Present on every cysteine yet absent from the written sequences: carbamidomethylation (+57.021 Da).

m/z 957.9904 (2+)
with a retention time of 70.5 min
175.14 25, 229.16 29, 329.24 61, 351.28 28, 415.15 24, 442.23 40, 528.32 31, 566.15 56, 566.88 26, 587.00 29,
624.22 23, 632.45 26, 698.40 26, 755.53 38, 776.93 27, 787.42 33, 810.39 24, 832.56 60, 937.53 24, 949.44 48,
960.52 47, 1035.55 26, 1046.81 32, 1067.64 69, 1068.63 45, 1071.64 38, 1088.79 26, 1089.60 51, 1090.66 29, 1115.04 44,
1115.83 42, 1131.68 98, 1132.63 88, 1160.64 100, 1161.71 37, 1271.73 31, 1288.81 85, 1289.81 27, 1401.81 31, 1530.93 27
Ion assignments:
y1	175.14
y5	632.45
y7	832.56
y8	960.52
y9	1089.60
y10	1160.64
y11	1288.81
y12	1401.81
y13	1530.93
b7	755.53
y11-NH3	1271.73
b9-H2O	937.53
parent-H2O++	949.44
y9 isotope	1090.66
y10 isotope	1161.71
y11 isotope	1289.81
Putative IDs:
#1 VGVEELQAEQSLQSEIR (confidence 0.99)
Modifications: none; Theoretical neutral mass: 1913.9694 Da; Precursor mass error: -1.7 ppm; Bond coverage: 9 of 16; Taxon: Toxoplasma gondii; Residues the ladder does not order: V1-E4, S11-L12, Q13-I16

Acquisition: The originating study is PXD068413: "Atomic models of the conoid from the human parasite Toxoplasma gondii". The sample was taken from Toxoplasma gondii. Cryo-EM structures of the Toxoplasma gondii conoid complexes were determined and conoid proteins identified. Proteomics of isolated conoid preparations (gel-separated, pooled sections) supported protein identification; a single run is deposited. Proteins were subjected to digestion with trypsin. Spectra from Orbitrap Eclipse. Expect fragment mass errors of up to 0.5 m/z.